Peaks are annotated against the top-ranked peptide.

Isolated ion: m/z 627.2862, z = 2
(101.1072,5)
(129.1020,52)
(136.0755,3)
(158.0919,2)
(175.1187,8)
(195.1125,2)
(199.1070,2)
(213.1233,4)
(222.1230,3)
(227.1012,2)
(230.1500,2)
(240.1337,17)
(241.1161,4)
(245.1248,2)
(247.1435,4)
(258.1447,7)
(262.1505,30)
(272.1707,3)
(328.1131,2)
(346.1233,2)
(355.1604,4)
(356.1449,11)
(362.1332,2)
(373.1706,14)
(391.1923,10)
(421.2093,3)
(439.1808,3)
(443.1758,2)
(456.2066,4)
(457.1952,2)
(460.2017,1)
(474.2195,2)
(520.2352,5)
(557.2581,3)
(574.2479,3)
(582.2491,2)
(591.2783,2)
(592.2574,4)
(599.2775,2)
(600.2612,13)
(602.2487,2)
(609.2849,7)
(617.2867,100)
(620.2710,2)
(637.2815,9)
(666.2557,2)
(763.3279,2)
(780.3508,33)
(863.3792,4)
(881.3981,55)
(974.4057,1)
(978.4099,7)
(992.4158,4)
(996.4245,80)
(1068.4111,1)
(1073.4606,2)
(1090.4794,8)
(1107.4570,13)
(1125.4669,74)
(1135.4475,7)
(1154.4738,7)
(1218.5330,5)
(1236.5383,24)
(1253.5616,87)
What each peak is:
175.1187  y1 +R
262.1505  y2 +S
391.1923  y3 +E
520.2352  y4 +E
617.2867  y5 +P
780.3508  y6 +Y
881.3981  y7 +T
996.4245  y8 +D
1125.4669  y9 +E
258.1447  b2 +KE
373.1706  b3 +D
474.2195  b4 +T
637.2815  b5 +Y
863.3792  b7 +PE
992.4158  b8 +E
158.0919  y1-NH3
245.1248  y2-NH3
599.2775  y5-H2O
600.2612  y5-NH3
763.3279  y6-NH3
978.4099  y8-H2O
1107.4570  y9-H2O
240.1337  b2-H2O
241.1161  b2-NH3
355.1604  b3-H2O
356.1449  b3-NH3
456.2066  b4-H2O
457.1952  b4-NH3
974.4057  b8-H2O
101.1072  a1
230.1500  a2
609.2849  a5
1253.5616  precursor
199.1070  internal PE-CO
227.1012  internal PE
328.1131  internal EDT-H2O
346.1233  internal EDT
443.1758  internal PEES
136.0755  Imm-Y
Match: KEDTYPEESR, probability 0.99
Formula: C52H80N14O22
Theoretical neutral mass: 1252.5572 Da
Precursor mass error: +0.5 ppm
Backbone bonds with an ion: 9 of 9
Order taken from the database: none

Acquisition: The proteins had been digested by trypsin. Data were collected on Orbitrap Fusion Lumos.